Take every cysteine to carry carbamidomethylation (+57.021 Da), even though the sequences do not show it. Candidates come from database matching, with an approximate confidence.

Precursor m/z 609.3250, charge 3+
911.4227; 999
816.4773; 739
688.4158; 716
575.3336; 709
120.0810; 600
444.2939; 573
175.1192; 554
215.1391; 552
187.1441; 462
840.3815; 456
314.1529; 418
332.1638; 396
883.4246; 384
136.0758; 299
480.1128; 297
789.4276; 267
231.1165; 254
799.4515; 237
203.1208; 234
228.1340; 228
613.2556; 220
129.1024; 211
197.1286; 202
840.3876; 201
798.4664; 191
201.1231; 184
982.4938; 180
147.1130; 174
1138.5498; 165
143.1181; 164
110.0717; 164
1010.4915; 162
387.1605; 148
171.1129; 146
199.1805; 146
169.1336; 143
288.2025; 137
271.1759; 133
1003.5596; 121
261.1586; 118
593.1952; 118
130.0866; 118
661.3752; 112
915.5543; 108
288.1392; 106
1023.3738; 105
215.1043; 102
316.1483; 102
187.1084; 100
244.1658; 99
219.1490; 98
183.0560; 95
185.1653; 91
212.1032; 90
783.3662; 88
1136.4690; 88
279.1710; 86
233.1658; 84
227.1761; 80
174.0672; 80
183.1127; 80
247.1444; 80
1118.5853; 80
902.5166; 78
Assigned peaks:
175.1192  y1
228.1340  int(LGG)
271.1759  y2-NH3
288.1392  int(MGV)
288.2025  y2
387.1605  b3
444.2939  y4
575.3336  y5
613.2556  b5
688.4158  y6
783.3662  b7
799.4515  y7-NH3
816.4773  y7
840.3876  b8
883.4246  a9
911.4227  b9
915.5543  y8
982.4938  a10
1010.4915  b10
1138.5498  b11
Peptide candidates:
- DRDPELGGAVQLMGVLR 0.99
Elemental formula: C77H132N24O25S
Matched intensity: 45%
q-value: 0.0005

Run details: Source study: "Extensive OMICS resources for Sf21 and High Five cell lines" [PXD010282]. Species listed for the study: Spodoptera frugiperda and Trichoplusia ni. Sample details: strain: Sf21; material: cells; extract: tryptic peptides, high pH reversed-phase prefractionated; method: MaxQuant Andromeda peak list, HCD FTMS. Digestion of the proteins employed trypsin. Where isotope peaks gave a fragment's charge, it was converted to its singly charged m/z.